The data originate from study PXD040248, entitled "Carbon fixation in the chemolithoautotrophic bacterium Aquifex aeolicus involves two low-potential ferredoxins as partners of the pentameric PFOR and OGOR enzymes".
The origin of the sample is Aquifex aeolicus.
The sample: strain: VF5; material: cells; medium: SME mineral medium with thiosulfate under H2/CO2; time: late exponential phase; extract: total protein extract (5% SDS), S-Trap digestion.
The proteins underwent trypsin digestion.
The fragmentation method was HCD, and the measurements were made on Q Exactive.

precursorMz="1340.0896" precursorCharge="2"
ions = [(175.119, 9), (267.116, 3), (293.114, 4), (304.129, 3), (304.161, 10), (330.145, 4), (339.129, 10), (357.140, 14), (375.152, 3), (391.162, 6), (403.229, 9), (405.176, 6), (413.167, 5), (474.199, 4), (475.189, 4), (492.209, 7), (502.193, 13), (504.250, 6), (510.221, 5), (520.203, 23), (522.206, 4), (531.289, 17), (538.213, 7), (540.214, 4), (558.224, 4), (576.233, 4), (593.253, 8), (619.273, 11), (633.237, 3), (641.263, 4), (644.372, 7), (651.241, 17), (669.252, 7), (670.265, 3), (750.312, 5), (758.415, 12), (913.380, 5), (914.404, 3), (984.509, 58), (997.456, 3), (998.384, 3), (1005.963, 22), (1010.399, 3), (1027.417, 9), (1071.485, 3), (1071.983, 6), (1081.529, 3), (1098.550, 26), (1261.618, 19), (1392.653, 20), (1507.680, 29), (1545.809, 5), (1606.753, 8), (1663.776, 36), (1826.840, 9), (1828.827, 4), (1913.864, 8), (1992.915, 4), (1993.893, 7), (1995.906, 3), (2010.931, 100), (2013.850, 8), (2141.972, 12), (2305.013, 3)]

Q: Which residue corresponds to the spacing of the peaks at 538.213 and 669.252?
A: The separation is 131.039, consistent with methionine (M) at residue mass 131.040.

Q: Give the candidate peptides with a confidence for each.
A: ESGTYMPSYGVDMYNPENIQVER
Estimated probability: 99%

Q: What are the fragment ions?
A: y1 at 175.119, y2 at 304.161, b4-H2O at 357.140, b4 at 375.152, y3 at 403.229, int(PSYG) at 405.176, a5 at 510.221, b5-H2O at 520.203, y4 at 531.289, b5 at 538.213, int(PSYGVD) at 619.273, a6 at 641.263, y5 at 644.372, b6-H2O at 651.241, b6 at 669.252, y6 at 758.415, y8 at 984.509, y17-NH3 2+ at 997.456, b9-H2O at 998.384, y17 2+ at 1005.963, y18 2+ at 1071.485, y18 2+ isotope at 1071.983, y9-NH3 at 1081.529, y9 at 1098.550, y10 at 1261.618, y11 at 1392.653, y12 at 1507.680, y13 at 1606.753, y14 at 1663.776, y15 at 1826.840, y16 at 1913.864, y17-H2O at 1992.915, y17-NH3 at 1993.893, y17 at 2010.931, y18 at 2141.972, y19 at 2305.013

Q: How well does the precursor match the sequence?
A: Calculation gives m/z 1340.0887, hence an error of +0.7 ppm.